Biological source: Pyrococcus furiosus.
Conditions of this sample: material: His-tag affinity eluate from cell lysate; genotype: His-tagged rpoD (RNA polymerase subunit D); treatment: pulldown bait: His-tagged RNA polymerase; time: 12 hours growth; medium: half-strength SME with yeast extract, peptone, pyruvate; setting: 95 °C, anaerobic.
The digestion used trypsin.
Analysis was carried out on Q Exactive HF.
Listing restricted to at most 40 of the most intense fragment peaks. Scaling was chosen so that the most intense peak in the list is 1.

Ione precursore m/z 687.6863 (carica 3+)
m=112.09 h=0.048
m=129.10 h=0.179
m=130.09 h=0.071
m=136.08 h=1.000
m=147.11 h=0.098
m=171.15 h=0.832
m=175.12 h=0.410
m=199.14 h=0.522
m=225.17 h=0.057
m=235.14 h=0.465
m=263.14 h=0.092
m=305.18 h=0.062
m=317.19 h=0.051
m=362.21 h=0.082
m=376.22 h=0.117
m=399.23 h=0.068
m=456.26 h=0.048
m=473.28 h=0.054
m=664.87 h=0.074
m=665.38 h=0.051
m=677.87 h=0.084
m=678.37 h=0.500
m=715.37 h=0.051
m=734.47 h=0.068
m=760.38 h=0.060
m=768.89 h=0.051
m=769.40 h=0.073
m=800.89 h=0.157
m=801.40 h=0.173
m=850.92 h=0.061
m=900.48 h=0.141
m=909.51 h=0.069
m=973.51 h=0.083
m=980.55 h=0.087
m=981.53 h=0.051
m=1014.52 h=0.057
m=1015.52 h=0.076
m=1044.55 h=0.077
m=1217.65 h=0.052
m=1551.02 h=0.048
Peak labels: y1 +K (147.11); y3 +GT (305.18); y4 +A (376.22); y9 (973.51); y10 +A (1044.55); y16²⁺ (800.89); b2 +VV (199.14); b3 +Y (362.21); y1-H2O (129.10); y1-NH3 (130.09); y9-CH4SO (909.51); y10-CH4SO (980.55); a2 (171.15); VY-CO internal (235.14); VY internal (263.14); imm. Y (136.08); y16²⁺ M+1 (801.40)
Match: VVYVGDGNNVAHSLM[Oxidation]IAGTK
ID confidence: 90%
Alternatives: n/a
Mods: oxidation on M15
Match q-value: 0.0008
Protein: Ornithine carbamoyltransferase, anabolic (argF, Q51742)
Organism: Pyrococcus furiosus